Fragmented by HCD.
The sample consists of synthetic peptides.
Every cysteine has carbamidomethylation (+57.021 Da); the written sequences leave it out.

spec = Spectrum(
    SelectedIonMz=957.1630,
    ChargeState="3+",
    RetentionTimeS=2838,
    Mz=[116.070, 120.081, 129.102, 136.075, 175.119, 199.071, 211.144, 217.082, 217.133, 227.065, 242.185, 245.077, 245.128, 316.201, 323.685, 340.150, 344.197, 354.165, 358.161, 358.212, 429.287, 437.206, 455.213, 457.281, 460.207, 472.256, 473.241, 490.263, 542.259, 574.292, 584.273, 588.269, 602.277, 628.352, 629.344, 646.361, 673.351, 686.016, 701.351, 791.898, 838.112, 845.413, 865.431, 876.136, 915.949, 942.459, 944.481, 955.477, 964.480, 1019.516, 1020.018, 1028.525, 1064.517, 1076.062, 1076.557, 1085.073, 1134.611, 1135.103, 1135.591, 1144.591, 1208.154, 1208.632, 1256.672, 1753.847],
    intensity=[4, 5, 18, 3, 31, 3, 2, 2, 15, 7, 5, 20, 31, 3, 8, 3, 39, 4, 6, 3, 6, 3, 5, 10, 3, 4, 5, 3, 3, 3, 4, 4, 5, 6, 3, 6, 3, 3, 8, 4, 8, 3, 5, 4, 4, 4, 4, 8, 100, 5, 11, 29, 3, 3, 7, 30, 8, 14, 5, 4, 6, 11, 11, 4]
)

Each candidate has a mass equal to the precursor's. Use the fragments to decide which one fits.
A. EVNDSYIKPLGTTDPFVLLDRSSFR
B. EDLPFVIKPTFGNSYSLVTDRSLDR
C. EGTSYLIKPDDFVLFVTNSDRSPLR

The answer is B. Matched b and y ions: 1 for A, 17 for B and 3 for C.

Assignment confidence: 0.99
Assigned peaks: 120.081: immonium F, 136.075: immonium Y, 175.119: y1, 211.144: internal LP, 217.082: a2, 217.133: internal PF-CO, 227.065: b2-H2O, 242.185: internal IK, 245.077: b2, 245.128: internal PF, 323.685: y5^2, 340.150: b3-H2O, 344.197: internal PFV, 358.161: b3, 358.212: internal LPF, 437.206: b4-H2O, 455.213: b4, 457.281: internal LPFV, 472.256: y4-H2O, 473.241: y4-NH3, 490.263: y4, 584.273: b5-H2O, 602.277: b5, 628.352: y5-H2O, 629.344: y5-NH3, 646.361: y5, 673.351: a6, 701.351: b6, 791.898: y14^2, 838.112: y22^3, 845.413: y7-NH3, 865.431: y15^2, 915.949: y16^2, 944.481: y8-NH3, 955.477: y17-H2O^2, 964.480: y17^2, 1019.516: y18-H2O^2, 1020.018: y18-NH3^2, 1028.525: y18^2, 1076.062: y19-H2O^2, 1076.557: y19-NH3^2, 1085.073: y19^2, 1134.611: y20^2, 1135.103: y20^2+i, 1144.591: y10-NH3, 1256.672: y22^2